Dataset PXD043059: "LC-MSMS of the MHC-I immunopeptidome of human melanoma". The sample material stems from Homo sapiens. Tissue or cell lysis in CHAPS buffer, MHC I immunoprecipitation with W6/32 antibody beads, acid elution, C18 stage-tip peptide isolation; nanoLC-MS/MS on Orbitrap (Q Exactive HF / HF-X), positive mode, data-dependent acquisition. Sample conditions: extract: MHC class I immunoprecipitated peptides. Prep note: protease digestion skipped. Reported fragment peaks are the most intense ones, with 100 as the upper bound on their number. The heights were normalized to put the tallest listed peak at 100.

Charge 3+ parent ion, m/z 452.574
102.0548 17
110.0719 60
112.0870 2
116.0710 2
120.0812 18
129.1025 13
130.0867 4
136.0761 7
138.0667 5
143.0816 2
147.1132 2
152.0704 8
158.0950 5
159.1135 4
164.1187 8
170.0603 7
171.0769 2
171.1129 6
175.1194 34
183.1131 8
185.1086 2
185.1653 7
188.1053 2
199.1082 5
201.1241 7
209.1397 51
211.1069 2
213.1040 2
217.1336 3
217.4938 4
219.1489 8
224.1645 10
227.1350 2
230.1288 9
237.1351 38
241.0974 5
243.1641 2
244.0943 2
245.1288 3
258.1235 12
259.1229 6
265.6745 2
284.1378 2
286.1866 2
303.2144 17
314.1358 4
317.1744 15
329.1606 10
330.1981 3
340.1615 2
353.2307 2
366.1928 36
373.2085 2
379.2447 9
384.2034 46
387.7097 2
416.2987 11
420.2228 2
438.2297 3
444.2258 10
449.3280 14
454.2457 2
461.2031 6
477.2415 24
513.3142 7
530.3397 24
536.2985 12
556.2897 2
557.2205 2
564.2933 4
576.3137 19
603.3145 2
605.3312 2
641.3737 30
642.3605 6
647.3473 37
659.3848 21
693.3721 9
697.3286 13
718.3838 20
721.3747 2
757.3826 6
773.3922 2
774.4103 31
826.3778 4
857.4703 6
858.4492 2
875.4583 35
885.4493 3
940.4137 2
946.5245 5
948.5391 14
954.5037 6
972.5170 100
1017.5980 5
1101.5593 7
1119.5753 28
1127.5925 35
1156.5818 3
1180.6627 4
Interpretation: HVFPTDENIKR (high)
Formula: C60H94N18O18; Share of listed intensity explained: 62%; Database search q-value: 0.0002; Observed mass: 1354.700 Da
Assignments:
- 102.0548: imm E
- 110.0719: imm H
- 112.0870: imm R-NH3
- 120.0812: imm F
- 158.0950: y1-NH3
- 171.1129: PT-CO internal
- 175.1194: y1
- 199.1082: PT internal
- 209.1397: a2
- 217.1336: FP-CO internal
- 237.1351: b2
- 244.0943: EN internal
- 245.1288: FP internal
- 265.6745: y4²⁺
- 286.1866: y2-NH3
- 303.2144: y2
- 314.1358: PTD internal
- 330.1981: y5²⁺
- 340.1615: b6-H2O²⁺
- 366.1928: b3-H2O
- 384.2034: b3
- 387.7097: y6²⁺
- 416.2987: y3
- 438.2297: y7²⁺
- 461.2031: FPTD internal
- 513.3142: y4-NH3
- 530.3397: y4
- 557.2205: PTDEN internal
- 564.2933: b5-H2O
- 641.3737: y5-H2O
- 642.3605: y5-NH3
- 659.3848: y5
- 697.3286: b6
- 757.3826: y6-NH3
- 774.4103: y6
- 826.3778: b7
- 875.4583: y7
- 940.4137: b8
- 954.5037: y8-H2O
- 972.5170: y8
- 1101.5593: y9-H2O
- 1119.5753: y9